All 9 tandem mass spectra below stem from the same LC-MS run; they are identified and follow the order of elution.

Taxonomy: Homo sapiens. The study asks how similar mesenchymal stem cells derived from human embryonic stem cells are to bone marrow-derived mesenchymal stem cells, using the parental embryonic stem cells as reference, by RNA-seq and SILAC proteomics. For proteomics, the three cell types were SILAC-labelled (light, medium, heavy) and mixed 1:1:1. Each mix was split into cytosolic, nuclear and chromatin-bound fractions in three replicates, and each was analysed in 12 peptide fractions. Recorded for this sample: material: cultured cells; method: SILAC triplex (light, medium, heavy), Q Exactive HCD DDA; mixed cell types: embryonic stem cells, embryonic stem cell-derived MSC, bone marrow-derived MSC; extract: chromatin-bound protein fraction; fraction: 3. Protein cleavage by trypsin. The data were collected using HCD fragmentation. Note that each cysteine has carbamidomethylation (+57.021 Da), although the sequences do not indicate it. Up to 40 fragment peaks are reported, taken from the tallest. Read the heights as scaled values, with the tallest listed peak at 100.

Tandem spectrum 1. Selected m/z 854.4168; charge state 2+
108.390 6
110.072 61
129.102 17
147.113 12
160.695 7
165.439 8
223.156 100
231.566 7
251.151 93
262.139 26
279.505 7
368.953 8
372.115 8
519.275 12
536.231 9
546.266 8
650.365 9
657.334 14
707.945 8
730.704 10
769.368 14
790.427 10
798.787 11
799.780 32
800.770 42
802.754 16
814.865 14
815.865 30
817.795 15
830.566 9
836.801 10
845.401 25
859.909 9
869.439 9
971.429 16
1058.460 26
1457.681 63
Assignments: 147.113 is y1 +K; 262.139 is y2 +D; 519.275 is y5 +GSI; 769.368 is y7 +SY; 971.429 is y9 +SD; 1058.460 is y10 +S; 1457.681 is y14; 251.151 is b2 +HI; 650.365 is b6; 129.102 is y1-H2O; 223.156 is a2; 845.401 is precursor-H2O 2+; 110.072 is imm(H)
Peptide matches:
* HIGTQISSDSYGSIDK | 0.90
Mods: none | Share of listed intensity explained: 61% | Protein match: Little elongation complex subunit 1 (ICE1, Q9Y2F5) | Taxon: Homo sapiens | Neutral mass: 1706.819 Da | Stretches of unproven order: H1-I2, G3-I6, S8-D9, S10-Y11, G12-I14

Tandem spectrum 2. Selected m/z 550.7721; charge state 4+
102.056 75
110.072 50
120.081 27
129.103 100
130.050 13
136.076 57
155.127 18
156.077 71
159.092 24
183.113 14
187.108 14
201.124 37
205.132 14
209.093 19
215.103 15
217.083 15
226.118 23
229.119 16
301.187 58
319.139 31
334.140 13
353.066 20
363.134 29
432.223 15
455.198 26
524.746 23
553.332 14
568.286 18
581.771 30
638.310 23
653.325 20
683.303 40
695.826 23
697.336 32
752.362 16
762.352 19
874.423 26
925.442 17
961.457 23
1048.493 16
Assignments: 301.187 is y3 +PGK; 874.423 is y8; 961.457 is y9 +S; 1048.493 is y10 +S; 524.746 is y10 2+; 581.771 is y11 2+ +N; 638.310 is y12 2+ +L; 695.826 is y13 2+ +D; 752.362 is y14 2+ +L; 568.286 is b5; 697.336 is b6 +E; 925.442 is b8 +LD; 129.103 is y1-H2O; 187.108 is y2-NH3; 226.118 is b2-NH3; 455.198 is internal PPME; 683.303 is internal PPMELD; 102.056 is imm(E)
Peptide matches:
* NKPPMELDLNSSSEDNKPGK | 0.90
Mods: none | Share of listed intensity explained: 51% | Protein match: Zinc finger protein 608 (ZNF608, Q9ULD9) | Taxon: Homo sapiens | Neutral mass: 2199.059 Da | Stretches of unproven order: N1-M5, S13-K17, P18-K20

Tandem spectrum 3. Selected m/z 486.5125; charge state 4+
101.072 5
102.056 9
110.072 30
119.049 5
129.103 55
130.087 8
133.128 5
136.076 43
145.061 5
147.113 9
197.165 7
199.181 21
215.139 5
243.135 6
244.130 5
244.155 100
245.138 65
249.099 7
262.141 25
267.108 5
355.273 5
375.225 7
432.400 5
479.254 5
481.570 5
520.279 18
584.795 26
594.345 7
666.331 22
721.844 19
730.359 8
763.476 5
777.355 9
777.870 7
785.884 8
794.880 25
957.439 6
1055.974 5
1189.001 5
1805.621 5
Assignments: 147.113 is y1 +K; 262.141 is y2 +D; 375.225 is y3 +I; 520.279 is y8 2+; 584.795 is y9 2+ +E; 666.331 is y10 2+ +Y; 730.359 is y11 2+ +Q; 794.880 is y12 2+ +E; 355.273 is b3 +KLI; 129.103 is y1-H2O; 130.087 is y1-NH3; 244.130 is y2-H2O; 721.844 is y11-NH3 2+; 785.884 is y12-H2O 2+; 215.139 is internal IE-CO; 243.135 is internal IE; 249.099 is internal EH-H2O; 267.108 is internal EH; 101.072 is imm(Q); 102.056 is imm(E); 110.072 is imm(H); 136.076 is imm(Y)
Peptide matches:
* KLIEQYELREEHIDK | 0.99
Mods: none | Share of listed intensity explained: 56% | Protein match: Alpha-taxilin (TXLNA, P40222) | Taxon: Homo sapiens | Neutral mass: 1942.021 Da | Stretches of unproven order: K1-I3, L8-H12

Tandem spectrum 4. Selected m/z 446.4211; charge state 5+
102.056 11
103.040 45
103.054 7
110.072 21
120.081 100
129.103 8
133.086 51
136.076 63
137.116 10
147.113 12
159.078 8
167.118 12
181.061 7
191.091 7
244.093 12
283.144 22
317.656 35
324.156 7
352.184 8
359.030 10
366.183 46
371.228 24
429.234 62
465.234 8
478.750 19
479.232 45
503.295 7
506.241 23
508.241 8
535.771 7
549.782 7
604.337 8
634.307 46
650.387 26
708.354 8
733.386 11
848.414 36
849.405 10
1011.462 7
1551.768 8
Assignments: 147.113 is y1 +K; 503.295 is y4 +EAR; 604.337 is y5 +T; 733.386 is y6 +E; 848.414 is y7 +D; 506.241 is y8 2+ +Y; 634.307 is b6; 317.656 is b6 2+; 366.183 is b7 2+ +P; 479.232 is b9 2+ +PE; 535.771 is b10 2+ +L; 129.103 is y1-H2O; 324.156 is internal PPE; 102.056 is imm(E); 110.072 is imm(H); 120.081 is imm(F); 136.076 is imm(Y)
Peptide matches:
* RPEHGGPPELFYDETEARK | 0.99
Mods: none | Share of listed intensity explained: 56% | Protein match: 18S rRNA (guanine-N(7))-methyltransferase (BUD23, O43709) | Taxon: Homo sapiens | Neutral mass: 2227.069 Da | Stretches of unproven order: R1-G6, P8-E9, E16-R18

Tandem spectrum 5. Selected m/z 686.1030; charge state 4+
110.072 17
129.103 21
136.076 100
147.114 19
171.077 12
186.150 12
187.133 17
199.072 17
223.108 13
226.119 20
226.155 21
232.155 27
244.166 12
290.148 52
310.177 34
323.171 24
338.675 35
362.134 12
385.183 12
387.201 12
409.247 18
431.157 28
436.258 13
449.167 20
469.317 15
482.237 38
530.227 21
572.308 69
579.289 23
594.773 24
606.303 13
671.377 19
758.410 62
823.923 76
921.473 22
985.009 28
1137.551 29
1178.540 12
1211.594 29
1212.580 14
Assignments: 147.114 is y1 +K; 244.166 is y2 +P; 469.317 is y4 +PK; 1211.594 is y12; 606.303 is y12 2+; 823.923 is y16 2+; 985.009 is y19 2+ +PPQ; 385.183 is b3 +QQQ; 482.237 is b4 +P; 579.289 is b5 +P; 129.103 is y1-H2O; 226.155 is y2-H2O; 323.171 is internal QPP; 436.258 is internal PPQI
Peptide matches:
* QQQPPPPPPQPPQIPEGSADGEPKPK | 0.90
Mods: none | Share of listed intensity explained: 33% | Protein match: Transcription factor 20 (TCF20, Q9UGU0) | Taxon: Homo sapiens | Neutral mass: 2740.383 Da | Stretches of unproven order: P8-Q10, P11-I14, P15-E22, P23-K24

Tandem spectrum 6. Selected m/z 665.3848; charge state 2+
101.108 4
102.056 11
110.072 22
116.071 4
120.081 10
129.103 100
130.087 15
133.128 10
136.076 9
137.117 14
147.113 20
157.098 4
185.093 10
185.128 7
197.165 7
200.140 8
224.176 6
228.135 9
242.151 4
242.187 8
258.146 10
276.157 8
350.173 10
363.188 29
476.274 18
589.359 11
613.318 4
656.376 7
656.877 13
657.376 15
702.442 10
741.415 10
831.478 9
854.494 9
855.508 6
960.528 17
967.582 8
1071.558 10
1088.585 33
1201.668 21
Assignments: 147.113 is y1 +K; 276.157 is y2 +E; 363.188 is y3 +S; 476.274 is y4 +L; 589.359 is y5 +L; 702.442 is y6 +I; 831.478 is y7 +E; 960.528 is y8 +E; 1088.585 is y9 +Q; 1201.668 is y10 +L; 242.187 is b2 +KL; 741.415 is b6; 854.494 is b7 +L; 967.582 is b8 +L; 129.103 is y1-H2O; 130.087 is y1-NH3; 258.146 is y2-H2O; 1071.558 is y9-NH3; 224.176 is b2-H2O; 101.108 is a1; 656.376 is precursor-H2O 2+; 656.877 is precursor-NH3 2+; 242.151 is internal LQ; 102.056 is imm(E); 657.376 is precursor-NH3 2+ isotope
Peptide matches:
* KLQEEILLSEK | 0.99
Mods: none | Share of listed intensity explained: 76% | Protein match: Chromatin remodeling regulator CECR2 (CECR2, Q9BXF3) | Taxon: Homo sapiens | Neutral mass: 1328.755 Da | Stretches of unproven order: none

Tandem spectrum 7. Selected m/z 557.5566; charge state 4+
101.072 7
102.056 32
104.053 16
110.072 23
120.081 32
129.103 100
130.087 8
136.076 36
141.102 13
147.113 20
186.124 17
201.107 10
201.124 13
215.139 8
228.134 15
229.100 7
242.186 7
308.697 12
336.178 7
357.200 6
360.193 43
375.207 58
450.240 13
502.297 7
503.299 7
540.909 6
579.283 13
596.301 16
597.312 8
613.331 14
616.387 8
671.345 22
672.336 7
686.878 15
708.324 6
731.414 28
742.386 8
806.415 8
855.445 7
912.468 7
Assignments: 147.113 is y1 +K; 375.207 is y3 +PM; 503.299 is y4 +K; 616.387 is y5 +L; 308.697 is y5 2+; 731.414 is y6 +D; 686.878 is y12 2+; 242.186 is b2 +KL; 613.331 is b5 +ENQ; 806.415 is b14 2+; 129.103 is y1-H2O; 130.087 is y1-NH3; 357.200 is y6-H2O 2+; 742.386 is y13-H2O 2+; 596.301 is b5-NH3; 101.072 is imm(Q); 102.056 is imm(E); 104.053 is imm(M)
Peptide matches:
* KLENQLEGKVEEVDLKPMK | 0.99
Mods: none | Share of listed intensity explained: 54% | Protein match: Centrosomal protein of 290 kDa (CEP290, O15078) | Taxon: Homo sapiens | Neutral mass: 2226.197 Da | Stretches of unproven order: K1-L2, E3-Q5, L6-E7, G8-V13, P17-M18

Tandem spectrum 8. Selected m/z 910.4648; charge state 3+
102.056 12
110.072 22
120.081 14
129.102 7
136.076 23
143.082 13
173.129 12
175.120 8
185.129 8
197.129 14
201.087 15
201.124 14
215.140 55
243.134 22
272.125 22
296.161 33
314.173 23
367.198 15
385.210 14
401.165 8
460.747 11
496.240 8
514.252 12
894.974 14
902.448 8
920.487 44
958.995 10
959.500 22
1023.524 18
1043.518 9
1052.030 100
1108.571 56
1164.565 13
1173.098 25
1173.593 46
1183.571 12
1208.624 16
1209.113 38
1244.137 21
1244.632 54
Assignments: 175.120 is y1 +R; 920.487 is y8; 460.747 is y8 2+; 894.974 is y15 2+; 958.995 is y16 2+ +Q; 1023.524 is y17 2+ +E; 1052.030 is y18 2+ +G; 1108.571 is y19 2+ +L; 1173.098 is y20 2+ +E; 1208.624 is y21 2+ +A; 1244.137 is y22 2+ +A; 243.134 is b2 +EI; 314.173 is b3 +A; 385.210 is b4 +A; 514.252 is b5 +E; 1183.571 is b11; 1173.593 is y10-H2O; 1043.518 is y18-NH3 2+; 1164.565 is y20-NH3 2+; 296.161 is b3-H2O; 367.198 is b4-H2O; 496.240 is b5-H2O; 102.056 is a1; 215.140 is a2; 143.082 is internal AA; 185.129 is internal IA; 201.087 is internal AE; 272.125 is internal AAE; 110.072 is imm(H); 120.081 is imm(F); 959.500 is y16 2+ isotope; 1244.632 is y22 2+ isotope
Peptide matches:
* EIAAELGEQNQELIRDPFGHHVAR | 0.90
Mods: none | Share of listed intensity explained: 86% | Protein match: Nucleolar protein 9 (NOP9, Q86U38) | Taxon: Homo sapiens | Neutral mass: 2728.373 Da | Stretches of unproven order: E1-I2, N10-Q11, E12-D16, P17-A23

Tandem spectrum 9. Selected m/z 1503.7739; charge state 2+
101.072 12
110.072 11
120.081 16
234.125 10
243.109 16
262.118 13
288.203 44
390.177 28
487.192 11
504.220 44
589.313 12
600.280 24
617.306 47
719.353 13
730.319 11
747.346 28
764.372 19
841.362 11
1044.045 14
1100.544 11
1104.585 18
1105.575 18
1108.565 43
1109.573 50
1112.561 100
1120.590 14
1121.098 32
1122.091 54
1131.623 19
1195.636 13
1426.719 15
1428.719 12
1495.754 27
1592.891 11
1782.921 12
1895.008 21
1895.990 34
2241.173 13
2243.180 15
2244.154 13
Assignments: 288.203 is y2 +LR; 1112.561 is y10; 1426.719 is y13 +SNI; 2243.180 is y21; 1122.091 is y21 2+; 1195.636 is y22 2+ +F; 262.118 is b2 +NF; 390.177 is b3 +Q; 504.220 is b4 +N; 617.306 is b5 +I; 764.372 is b6 +F; 1895.008 is b17; 487.192 is b4-NH3; 600.280 is b5-NH3; 747.346 is b6-NH3; 234.125 is a2; 589.313 is a5; 243.109 is internal QN; 101.072 is imm(Q); 110.072 is imm(H); 120.081 is imm(F)
Peptide matches:
* NFQNIFPPSATLHLSNIPPSVAEEDLR | 0.90
Mods: none | Share of listed intensity explained: 60% | Protein match: Polypyrimidine tract-binding protein 2 (PTBP2, Q9UKA9) | Taxon: Homo sapiens | Neutral mass: 3005.533 Da | Stretches of unproven order: N1-F2, P7-L14, S15-I17, P18-D25, L26-R27